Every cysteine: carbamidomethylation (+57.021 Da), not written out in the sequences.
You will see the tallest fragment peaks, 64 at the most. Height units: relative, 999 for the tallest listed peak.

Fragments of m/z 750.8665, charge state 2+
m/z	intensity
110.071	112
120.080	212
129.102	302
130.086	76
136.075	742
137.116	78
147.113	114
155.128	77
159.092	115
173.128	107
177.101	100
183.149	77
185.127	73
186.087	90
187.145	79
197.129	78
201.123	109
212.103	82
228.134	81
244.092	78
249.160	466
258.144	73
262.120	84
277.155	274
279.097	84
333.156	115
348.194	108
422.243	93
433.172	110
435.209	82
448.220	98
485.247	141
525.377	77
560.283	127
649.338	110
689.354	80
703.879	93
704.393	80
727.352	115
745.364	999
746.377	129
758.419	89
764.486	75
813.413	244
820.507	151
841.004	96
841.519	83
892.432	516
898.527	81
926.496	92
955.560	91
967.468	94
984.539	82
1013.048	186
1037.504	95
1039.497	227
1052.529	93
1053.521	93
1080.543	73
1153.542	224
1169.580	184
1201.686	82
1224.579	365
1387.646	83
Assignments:
- 120.080: F immonium
- 136.075: Y immonium
- 137.116: y1-H2O
- 155.128: y1
- 186.087: AN internal
- 244.092: GDA internal
- 249.160: a2
- 262.120: NF internal
- 277.155: b2
- 333.156: ANF internal
- 348.194: b3
- 433.172: PYGD internal
- 485.247: y5
- 727.352: y7-H2O
- 745.364: y7
- 892.432: y8
- 1039.497: y9
- 1153.542: y10
- 1224.579: y11
- 1387.646: y12
Ranked matches: {"IYANFFPYGDASK[+8.0142]": "99%"}
PTMs: a heavy SILAC label on K13 | Intensity explained: 53% | Measured neutral mass: 1499.718 Da

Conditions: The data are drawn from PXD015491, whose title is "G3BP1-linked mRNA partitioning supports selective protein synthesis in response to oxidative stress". The analysed material came from Homo sapiens. The sample: strain: PC-3; material: cells; extract: streptavidin pull-down of APEX-biotinylated proteins; silac mix: light empty-vector APEX control and heavy APEX-G3BP1. Proteins were cut into peptides with trypsin. Acquired on Orbitrap Fusion Lumos with HCD.